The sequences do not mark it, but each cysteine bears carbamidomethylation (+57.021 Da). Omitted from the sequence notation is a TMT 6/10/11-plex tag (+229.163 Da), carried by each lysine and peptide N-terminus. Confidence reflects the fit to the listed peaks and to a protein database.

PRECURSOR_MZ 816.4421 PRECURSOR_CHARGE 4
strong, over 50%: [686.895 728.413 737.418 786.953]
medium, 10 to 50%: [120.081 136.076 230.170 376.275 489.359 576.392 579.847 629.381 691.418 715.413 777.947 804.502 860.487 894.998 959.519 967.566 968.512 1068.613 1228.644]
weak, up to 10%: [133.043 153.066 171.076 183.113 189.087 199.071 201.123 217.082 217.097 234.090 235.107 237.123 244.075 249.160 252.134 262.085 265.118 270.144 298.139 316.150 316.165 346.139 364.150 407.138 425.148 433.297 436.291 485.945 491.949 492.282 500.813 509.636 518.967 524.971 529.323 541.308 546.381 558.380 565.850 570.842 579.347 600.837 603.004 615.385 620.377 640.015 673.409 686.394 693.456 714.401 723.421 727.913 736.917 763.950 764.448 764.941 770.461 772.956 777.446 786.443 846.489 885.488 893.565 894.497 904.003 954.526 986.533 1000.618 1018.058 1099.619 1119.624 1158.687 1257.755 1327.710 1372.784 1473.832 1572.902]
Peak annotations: y1 = 376.28 | y2 = 489.36 | y3 = 576.39 | y4 = 691.42 | y5 = 804.50 | y6 = 967.57 | y7 = 1068.61 | y8 = 1228.64 | y9 = 1327.71 | b4++ = 436.29 | b5 = 1000.62 | b5++ = 500.81 | b6++ = 529.32 | b7 = 1158.69 | b7++ = 579.85 | b8 = 1257.76 | b8++ = 629.38 | b9 = 1372.78 | b9++ = 686.90 | b10 = 1473.83 | b10++ = 737.42 | b11 = 1572.90 | b11++ = 786.95 | b12++ = 860.49 | b13++ = 904.00 | b15++ = 1018.06 | y3-H2O = 558.38 | y4-H2O = 673.41 | b7-H2O++ = 570.84 | b8-H2O++ = 620.38 | b10-H2O++ = 728.41 | b11-H2O++ = 777.95 | b13-H2O++ = 895.00 | b14-H2O++ = 959.52 | int(TV-H2O) = 183.11 | int(DT-CO) = 189.09 | int(DT-H2O) = 199.07 | int(TV) = 201.12 | int(DT) = 217.08 | int(FS-H2O) = 217.10 | int(CT-CO) = 234.09 | int(FS) = 235.11 | int(TY-CO) = 237.12 | int(CT-H2O) = 244.08 | int(CT) = 262.09 | int(TY) = 265.12 | int(TVD-H2O) = 298.14 | int(TVD) = 316.15 | int(FSE-H2O) = 346.14 | int(FSE) = 364.15 | int(CTY-H2O) = 407.14 | int(CTY) = 425.15 | immonium F = 120.08 | immonium C(cam) = 133.04 | immonium Y = 136.08 | tag ion = 230.17
Putative IDs: {"KVNAEGTVDTVFSEVCTYLDSLK": "99%"}
Modified residues: only the fixed ones; Calculated monoisotopic mass: 3261.7411 Da; Matched intensity: 83%; Backbone bonds with an ion: 19 of 22; Source protein: Adenylate kinase isoenzyme 1 (Ak1, Q9R0Y5); Protein's organism: Mus musculus
Apparently also in the isolation window: AIENIDTLTNLESLFLGK/3 at m/z 817.14, with y2 = 433.30 | y3 = 546.38 | b5 = 770.46 | b6 = 885.49 | y6 = 893.57 | b7 = 986.53 | b8 = 1099.62

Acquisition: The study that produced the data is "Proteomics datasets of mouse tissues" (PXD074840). The analysed material came from Mus musculus. Sample details: strain: C57BL/6N; sex: male and female mixed in TMT set. Digestion: trypsin. For these measurements the instrument was Orbitrap Exploris 240 and fragmentation was done by HCD.